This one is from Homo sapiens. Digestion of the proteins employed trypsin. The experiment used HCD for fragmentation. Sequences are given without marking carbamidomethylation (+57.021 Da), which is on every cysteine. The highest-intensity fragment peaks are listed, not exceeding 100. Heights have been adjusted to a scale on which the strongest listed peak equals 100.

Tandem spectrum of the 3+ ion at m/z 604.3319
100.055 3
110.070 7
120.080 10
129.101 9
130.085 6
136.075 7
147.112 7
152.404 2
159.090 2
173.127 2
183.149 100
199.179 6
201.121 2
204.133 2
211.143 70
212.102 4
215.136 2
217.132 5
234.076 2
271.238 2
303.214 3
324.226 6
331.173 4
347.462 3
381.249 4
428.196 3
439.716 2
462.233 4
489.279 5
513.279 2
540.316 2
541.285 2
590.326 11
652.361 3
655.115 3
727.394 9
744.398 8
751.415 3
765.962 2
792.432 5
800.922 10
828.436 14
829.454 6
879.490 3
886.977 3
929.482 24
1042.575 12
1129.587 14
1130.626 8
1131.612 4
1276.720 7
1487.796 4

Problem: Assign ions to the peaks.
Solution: Imm-H at 110.070; Imm-F at 120.080; y1-H2O at 129.101; y1-NH3 at 130.085; y1 at 147.112; internal-SL-CO at 173.127; a2 at 183.149; internal-SL at 201.121; b2 at 211.143; internal-GGP at 212.102; y2 at 303.214; b3 at 324.226; b4 at 381.249; y4 at 489.279; y9-NH3^2 at 513.279; y5 at 590.326; y6 at 727.394; y14^2 at 744.398; b8-H2O at 751.415; y15^2 at 800.922; y7 at 828.436; y8 at 929.482; y9 at 1042.575; y10 at 1129.587

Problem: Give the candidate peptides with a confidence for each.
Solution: PLLGGPFSLTTHTGERK
Confidence: 99%

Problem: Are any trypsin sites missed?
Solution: The number of missed sites is 1: after R16.

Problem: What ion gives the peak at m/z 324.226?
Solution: mz=324.226; ion=b3; description=the first 3 residues (PLL), charge 1+